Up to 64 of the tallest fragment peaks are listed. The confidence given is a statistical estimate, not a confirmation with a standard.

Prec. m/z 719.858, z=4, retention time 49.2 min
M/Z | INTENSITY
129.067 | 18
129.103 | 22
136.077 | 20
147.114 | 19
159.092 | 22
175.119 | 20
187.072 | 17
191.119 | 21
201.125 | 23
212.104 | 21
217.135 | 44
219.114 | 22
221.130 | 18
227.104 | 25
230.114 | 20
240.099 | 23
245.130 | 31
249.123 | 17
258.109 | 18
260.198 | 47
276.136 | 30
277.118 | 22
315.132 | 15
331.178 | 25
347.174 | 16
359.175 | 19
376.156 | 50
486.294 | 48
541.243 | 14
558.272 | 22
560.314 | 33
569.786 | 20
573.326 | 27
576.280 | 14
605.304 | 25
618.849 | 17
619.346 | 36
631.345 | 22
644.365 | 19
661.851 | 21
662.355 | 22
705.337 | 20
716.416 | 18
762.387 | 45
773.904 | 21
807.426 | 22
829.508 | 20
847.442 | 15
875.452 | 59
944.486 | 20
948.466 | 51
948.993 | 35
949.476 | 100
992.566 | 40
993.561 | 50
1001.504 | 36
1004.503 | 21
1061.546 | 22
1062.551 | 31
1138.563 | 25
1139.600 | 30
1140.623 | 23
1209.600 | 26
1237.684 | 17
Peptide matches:
1. AGTFQAFEQFGQQ(deam)LLAHGHYASPEIK, about even
2. AGTFQAFEQFGQ(deam)QLLAHGHYASPEIK, about even
These differ only in where the modification sits.
Protein match: Spectrin alpha chain, non-erythrocytic 1 (SPTAN1, Q13813); Protein positions: 1392-1417; Precursor neutral mass: 2875.403 Da
Annotated peaks, assuming the first:
875.452  y16++
486.294  y4
260.198  y2
1001.504  y9
948.993  y17++
573.326  y5
1209.600  y11
605.304  y11++
1138.563  y10
807.426  y7
129.103  y1-H2O
662.355  y12++ 13C
558.272  b6-H2O
1004.503  y18-NH3++
661.851  y12++
212.104  b3-H2O
773.904  y14-H2O++
136.077  immonium Y
705.337  b7-H2O
230.114  b3
944.486  y8
569.786  y10++
359.175  b4-H2O
147.114  y1
644.365  y6
129.067  b2
347.174  int(FQA)
315.132  int(GQQ(deam))
576.280  b6

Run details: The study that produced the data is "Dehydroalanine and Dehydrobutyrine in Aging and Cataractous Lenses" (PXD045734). Sample: Homo sapiens. Conditions of this sample: material: lens fiber cells; extract: urea-insoluble fraction. Proteins were digested with trypsin. Measured on Q Exactive (HCD).